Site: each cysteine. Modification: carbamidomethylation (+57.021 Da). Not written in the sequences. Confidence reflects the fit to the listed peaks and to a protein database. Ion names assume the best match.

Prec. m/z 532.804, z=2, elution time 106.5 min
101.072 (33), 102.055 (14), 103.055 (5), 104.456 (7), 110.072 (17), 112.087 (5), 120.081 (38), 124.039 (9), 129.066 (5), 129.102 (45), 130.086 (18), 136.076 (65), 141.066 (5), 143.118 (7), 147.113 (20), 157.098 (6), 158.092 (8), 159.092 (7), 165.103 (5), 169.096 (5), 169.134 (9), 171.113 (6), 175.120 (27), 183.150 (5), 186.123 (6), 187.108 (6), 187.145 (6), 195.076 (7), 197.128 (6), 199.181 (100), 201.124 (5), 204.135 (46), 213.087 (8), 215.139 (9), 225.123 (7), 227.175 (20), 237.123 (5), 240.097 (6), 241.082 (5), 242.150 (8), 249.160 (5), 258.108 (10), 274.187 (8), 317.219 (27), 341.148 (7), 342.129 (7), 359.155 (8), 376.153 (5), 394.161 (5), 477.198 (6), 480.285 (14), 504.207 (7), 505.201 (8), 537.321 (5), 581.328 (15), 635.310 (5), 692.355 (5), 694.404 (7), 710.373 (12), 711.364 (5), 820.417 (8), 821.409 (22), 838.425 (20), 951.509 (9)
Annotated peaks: 101.07 -> imm. Q; 102.06 -> imm. E; 129.10 -> y1-H2O; 130.09 -> y1-NH3; 136.08 -> imm. Y; 143.12 -> int. LG-CO; 147.11 -> y1; 171.11 -> int. LG; 186.12 -> y2-H2O; 187.11 -> y2-NH3; 199.18 -> a2; 204.14 -> y2; 227.18 -> b2; 240.10 -> int. QE-H2O; 242.15 -> int. LQ; 258.11 -> int. QE; 317.22 -> y3; 341.15 -> int. QET-H2O; 359.16 -> int. QET; 376.15 -> int. ETY-H2O; 394.16 -> int. ETY; 480.29 -> y4; 581.33 -> y5; 692.36 -> y6-H2O; 710.37 -> y6; 820.42 -> y7-H2O; 821.41 -> y7-NH3; 838.43 -> y7; 951.51 -> y8
Top candidate: LLQETYLGK
Assignment confidence: 99%
Lower-ranked matches: none in contention
Calculated mass: 1063.5914 Da
Matched intensity: 67%
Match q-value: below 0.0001
Protein: site-specific DNA-methyltransferase (adenine-specific) (BB0912, A0A0H3LJK0)
Location: 107-115
Organism: Bordetella bronchiseptica
Observed mass: 1063.593 Da

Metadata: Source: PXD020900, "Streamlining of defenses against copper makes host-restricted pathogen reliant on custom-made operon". Source organism: Bordetella bronchiseptica. Experimental condition: material: cells; medium: Stainer-Scholte medium. Protease for the digest: trypsin. Acquisition was done on Q Exactive.